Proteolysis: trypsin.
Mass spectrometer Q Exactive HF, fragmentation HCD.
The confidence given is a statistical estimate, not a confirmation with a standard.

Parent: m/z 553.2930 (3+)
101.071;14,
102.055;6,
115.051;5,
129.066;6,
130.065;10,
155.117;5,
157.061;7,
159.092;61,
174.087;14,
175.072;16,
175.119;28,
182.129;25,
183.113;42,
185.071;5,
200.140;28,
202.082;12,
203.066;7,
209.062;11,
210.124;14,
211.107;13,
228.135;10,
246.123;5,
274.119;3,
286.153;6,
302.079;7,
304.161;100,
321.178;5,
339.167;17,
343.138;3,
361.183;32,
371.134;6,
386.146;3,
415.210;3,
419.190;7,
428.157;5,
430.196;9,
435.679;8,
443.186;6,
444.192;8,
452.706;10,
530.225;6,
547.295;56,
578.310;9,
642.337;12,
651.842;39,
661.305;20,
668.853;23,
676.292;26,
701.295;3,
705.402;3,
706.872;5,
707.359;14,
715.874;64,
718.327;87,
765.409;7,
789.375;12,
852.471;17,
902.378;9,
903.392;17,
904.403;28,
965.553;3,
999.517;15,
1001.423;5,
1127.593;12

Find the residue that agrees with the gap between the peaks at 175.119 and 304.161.
Delta = 129.042; match: glutamate (E) (residue mass 129.043).

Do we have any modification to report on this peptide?
Nope.

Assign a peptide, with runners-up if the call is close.
1) QVQFRPLLEQDER | 0.99

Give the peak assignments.
175.12 -> y1; 304.16 -> y2; 419.19 -> y3; 676.29 -> y5; 789.38 -> y6; 999.52 -> y8; 578.31 -> y9^2; 651.84 -> y10^2; 715.87 -> y11^2; 765.41 -> y12^2; 228.14 -> b2; 286.15 -> y2-H2O; 530.23 -> y4-NH3; 706.87 -> y11-H2O^2; 707.36 -> y11-NH3^2; 210.12 -> b2-H2O; 211.11 -> b2-NH3; 339.17 -> b3-NH3; 642.34 -> b5-NH3; 321.18 -> b5-H2O^2; 852.47 -> b7-NH3; 965.55 -> b8-NH3; 668.85 -> b11-H2O^2; 101.07 -> a1; 200.14 -> a2; 547.30 -> prec-H2O^3; 102.06 -> E immonium

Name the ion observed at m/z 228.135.
The ion observed at m/z 228.135 is b2. It represents the first 2 residues (QV), charge 1+.

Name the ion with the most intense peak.
m/z 304.161 is y2: the last 2 residues (ER), charge 1+.

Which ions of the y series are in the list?
y1, y2, y3, y5, y6, y8, y9, y10, y11 and y12.